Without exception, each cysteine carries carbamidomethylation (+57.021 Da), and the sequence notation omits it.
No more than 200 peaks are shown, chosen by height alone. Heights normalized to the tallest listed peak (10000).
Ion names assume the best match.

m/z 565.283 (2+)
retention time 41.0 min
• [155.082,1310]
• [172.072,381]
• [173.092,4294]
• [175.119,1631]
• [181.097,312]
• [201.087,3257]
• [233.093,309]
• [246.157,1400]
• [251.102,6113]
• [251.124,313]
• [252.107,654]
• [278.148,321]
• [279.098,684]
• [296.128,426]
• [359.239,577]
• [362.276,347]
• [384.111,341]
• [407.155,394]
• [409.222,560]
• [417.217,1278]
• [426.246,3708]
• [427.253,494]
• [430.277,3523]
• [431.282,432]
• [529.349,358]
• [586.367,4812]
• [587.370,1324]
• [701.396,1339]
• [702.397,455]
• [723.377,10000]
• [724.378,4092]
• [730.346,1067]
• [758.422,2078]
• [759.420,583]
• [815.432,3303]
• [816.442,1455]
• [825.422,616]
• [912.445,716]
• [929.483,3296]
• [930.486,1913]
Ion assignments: y(1)+ +R (175.119), y(2)+ +A (246.157), y(3)+ +L (359.239), y(4)+ +A (430.277), y(5)+ +V (529.349), y(6)+ +G (586.367), y(7)+ +D (701.396), y(8)+ +G (758.422), y(9)+ +G (815.432), y(10)+ +N (929.483), b(2)+ +AE (201.087), y(10)-NH3+ (912.445), a(2)+ (173.092), internal NG (172.072), y(4)+ isotope (431.282), y(6)+ isotope (587.370), y(7)+ isotope (702.397), y(8)+ isotope (759.420), y(9)+ isotope (816.442), y(10)+ isotope (930.486)
Assignment: AENGGDGVALAR (0.99)
Mods: none | Molecular formula: C45H76N16O18 | Protein match: Protein PilH (pilH, P43501) | Position in protein: 31-42 | Organism: Pseudomonas aeruginosa | Neutral mass: 1128.551 Da | Order not shown by the fragments: A1-E2

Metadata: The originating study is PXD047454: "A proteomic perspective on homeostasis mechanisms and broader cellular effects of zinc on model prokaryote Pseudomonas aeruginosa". Derived from Pseudomonas aeruginosa PAO1. Cleavage enzyme: trypsin. Recorded on Q Exactive.